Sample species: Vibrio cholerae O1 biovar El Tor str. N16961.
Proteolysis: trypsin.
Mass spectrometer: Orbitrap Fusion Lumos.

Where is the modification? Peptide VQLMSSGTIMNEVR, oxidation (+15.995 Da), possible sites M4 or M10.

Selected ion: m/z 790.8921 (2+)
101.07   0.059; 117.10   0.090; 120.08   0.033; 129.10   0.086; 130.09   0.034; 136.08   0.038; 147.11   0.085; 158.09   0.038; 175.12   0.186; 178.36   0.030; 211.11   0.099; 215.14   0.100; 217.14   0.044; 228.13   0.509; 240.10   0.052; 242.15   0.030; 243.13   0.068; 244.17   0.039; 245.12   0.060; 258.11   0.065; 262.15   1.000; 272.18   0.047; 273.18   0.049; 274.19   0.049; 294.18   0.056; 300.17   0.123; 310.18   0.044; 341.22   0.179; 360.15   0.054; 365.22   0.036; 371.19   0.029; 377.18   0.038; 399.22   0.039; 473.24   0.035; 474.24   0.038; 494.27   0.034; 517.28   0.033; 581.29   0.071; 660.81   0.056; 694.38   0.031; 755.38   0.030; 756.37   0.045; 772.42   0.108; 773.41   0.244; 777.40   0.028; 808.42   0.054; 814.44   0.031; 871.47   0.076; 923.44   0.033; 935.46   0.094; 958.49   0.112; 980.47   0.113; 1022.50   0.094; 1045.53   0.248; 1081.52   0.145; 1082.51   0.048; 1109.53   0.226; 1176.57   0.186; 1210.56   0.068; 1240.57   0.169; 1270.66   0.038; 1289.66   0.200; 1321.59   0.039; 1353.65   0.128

M10 accounts for y8 at 935.46, y9 at 1022.50 and y10 at 1109.53, which M4 cannot do. Result: site M10, VQLMSSGTIM[Oxidation]NEVR.

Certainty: very high, 99%
Assigned peaks:
ion	m/z
immonium Q	101.07
y1-NH3	158.09
y1	175.12
b2-NH3	211.11
b2	228.13
y2	274.19
b3	341.22
y4	517.28
y6	777.40
y7-CH4SO	814.44
y8	935.46
y9-CH4SO	958.49
y9	1022.50
y10-CH4SO	1045.53
y10	1109.53
y11-CH4SO	1176.57
y11	1240.57
y12-CH4SO	1289.66
y12	1353.65